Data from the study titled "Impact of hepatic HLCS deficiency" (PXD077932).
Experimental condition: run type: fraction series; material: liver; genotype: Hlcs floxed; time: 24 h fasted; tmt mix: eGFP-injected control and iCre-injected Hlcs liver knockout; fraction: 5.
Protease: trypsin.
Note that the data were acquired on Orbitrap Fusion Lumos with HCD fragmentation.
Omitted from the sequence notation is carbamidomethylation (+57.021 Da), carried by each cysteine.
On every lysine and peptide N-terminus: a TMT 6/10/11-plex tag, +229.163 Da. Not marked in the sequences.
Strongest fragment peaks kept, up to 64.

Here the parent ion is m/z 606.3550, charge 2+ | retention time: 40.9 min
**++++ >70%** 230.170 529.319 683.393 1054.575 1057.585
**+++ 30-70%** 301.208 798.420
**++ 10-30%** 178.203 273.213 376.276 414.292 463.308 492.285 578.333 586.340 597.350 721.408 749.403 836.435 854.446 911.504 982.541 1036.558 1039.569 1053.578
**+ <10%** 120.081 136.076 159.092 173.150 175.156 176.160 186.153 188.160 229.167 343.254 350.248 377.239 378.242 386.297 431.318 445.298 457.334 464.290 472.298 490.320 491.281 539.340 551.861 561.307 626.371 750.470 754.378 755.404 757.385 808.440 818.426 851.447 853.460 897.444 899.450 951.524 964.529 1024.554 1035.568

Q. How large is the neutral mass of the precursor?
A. M = (m/z − 1.00728) × 2 = 1210.695 Da.

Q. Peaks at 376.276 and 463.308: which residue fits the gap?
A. The gap equals 87.032 and corresponds to serine (S), which has a residue mass of 87.032.

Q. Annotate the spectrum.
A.
  376.276 y1 +K
  463.308 y2 +S
  626.371 y3 +Y
  683.393 y4 +G
  798.420 y5 +D
  911.504 y6 +L
  301.208 b1 +A
  414.292 b2 +L
  529.319 b3 +D
  586.340 b4 +G
  749.403 b5 +Y
  836.435 b6 +S
  445.298 y2-H2O
  818.426 b6-H2O
  273.213 a1
  386.297 a2
  721.408 a5
  808.440 a6
  597.350 precursor-H2O++
  136.076 immonium Y
  230.170 whole tag

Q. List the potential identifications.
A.
* ALDGYSK | near certain, 99%

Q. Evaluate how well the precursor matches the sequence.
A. The expected m/z is 606.3554, making the error -0.7 ppm.

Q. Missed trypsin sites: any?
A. The peptide contains none.

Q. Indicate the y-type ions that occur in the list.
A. y1, y2, y3, y4, y5 and y6.

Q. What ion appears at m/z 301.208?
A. At m/z 301.208 the ion is b1, which denotes the first residue (A), charge 1+.